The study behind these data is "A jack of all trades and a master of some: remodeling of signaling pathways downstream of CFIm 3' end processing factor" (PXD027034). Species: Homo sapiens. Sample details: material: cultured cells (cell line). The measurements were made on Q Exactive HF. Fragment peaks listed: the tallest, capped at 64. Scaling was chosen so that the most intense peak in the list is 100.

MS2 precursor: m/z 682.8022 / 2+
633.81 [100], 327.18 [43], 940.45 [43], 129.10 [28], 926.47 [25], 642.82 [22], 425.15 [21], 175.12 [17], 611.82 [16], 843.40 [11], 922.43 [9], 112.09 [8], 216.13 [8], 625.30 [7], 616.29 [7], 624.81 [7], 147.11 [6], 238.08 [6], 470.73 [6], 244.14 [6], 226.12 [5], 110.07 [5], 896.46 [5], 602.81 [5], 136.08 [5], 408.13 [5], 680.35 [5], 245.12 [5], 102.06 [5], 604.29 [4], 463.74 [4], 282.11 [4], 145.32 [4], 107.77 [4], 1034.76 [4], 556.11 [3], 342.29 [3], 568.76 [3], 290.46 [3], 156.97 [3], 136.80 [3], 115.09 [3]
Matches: no confident match
Observed mass: 1363.590 Da